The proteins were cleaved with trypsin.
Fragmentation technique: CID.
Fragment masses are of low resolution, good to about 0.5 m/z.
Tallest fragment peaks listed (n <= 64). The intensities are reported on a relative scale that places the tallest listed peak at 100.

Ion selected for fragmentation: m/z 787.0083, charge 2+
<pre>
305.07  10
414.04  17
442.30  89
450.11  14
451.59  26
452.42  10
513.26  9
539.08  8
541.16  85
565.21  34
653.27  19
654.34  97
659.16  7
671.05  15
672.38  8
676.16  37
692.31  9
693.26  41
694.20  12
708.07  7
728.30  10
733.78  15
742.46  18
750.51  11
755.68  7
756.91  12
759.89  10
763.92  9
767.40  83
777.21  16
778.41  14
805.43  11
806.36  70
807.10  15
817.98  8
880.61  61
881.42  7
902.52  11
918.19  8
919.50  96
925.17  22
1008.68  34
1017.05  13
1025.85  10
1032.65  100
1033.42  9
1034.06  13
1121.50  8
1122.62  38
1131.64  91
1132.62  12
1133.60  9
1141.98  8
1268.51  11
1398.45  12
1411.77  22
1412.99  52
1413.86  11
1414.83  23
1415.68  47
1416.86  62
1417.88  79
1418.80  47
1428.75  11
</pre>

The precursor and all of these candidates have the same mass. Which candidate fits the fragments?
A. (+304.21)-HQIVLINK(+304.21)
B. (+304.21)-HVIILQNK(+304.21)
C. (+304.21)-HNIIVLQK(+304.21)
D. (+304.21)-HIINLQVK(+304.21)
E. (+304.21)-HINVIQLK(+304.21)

Candidate B.

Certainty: 0.99
Labelled peaks: a1 (414.04), b1 (442.30), a2 (513.26), b2 (541.16), y2 (565.21), b3 (654.34), y3 (693.26), y3 isotope (694.20), b4 (767.40), y4 (806.36), b5 (880.61), b5 isotope (881.42), y5-NH3 (902.52), y5 (919.50), b6 (1008.68), y6 (1032.65), b7 (1122.62), y7 (1131.64), y7 isotope (1132.62)